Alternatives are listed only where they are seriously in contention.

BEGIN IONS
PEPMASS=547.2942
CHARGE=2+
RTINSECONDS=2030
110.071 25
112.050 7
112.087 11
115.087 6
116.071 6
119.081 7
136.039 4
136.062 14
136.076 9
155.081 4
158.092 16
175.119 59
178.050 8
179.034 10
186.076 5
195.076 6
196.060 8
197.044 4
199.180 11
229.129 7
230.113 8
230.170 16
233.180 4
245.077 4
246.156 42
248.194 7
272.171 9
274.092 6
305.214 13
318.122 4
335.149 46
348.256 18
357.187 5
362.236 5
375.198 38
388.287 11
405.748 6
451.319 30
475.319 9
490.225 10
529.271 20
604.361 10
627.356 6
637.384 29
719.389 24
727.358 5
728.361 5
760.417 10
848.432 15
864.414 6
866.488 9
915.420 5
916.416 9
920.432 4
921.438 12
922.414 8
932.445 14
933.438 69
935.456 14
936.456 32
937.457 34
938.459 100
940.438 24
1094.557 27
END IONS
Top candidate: [TMTpro]-GIEDEAR 99%
Mods: a TMTpro tag on the N-terminus; Calculated mass: 1092.5736 Da; Precursor mass error: +0.2 ppm; Explained intensity: 26%; Organism: Rattus norvegicus; Observed mass: 1092.574 Da; Order not shown by the fragments: none
Matched peaks: 175.119 [y1]; 246.156 [y2]; 375.198 [y3]; 490.225 [y4]; 362.236 [b1]; 475.319 [b2]; 604.361 [b3]; 719.389 [b4]; 848.432 [b5]; 158.092 [y1-NH3]; 229.129 [y2-NH3]; 357.187 [y3-H2O]; 112.087 [imm R-NH3]; 305.214 [intact tag]

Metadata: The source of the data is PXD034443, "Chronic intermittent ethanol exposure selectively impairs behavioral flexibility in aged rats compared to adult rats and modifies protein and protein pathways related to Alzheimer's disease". Species of origin: Rattus norvegicus. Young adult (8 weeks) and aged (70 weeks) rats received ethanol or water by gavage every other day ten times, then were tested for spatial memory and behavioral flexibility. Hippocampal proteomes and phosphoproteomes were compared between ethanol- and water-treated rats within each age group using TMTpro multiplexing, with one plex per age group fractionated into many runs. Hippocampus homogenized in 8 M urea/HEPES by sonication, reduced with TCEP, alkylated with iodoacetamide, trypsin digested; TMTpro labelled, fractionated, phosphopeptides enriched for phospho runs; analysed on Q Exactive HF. The sample: material: hippocampus; time: aged (70 weeks old at start); extract: phosphopeptide enrichment; tmt mix: ethanol gavage and water gavage rats; fraction: 11. Digestion protease: trypsin. Instrument for these spectra: Q Exactive HF.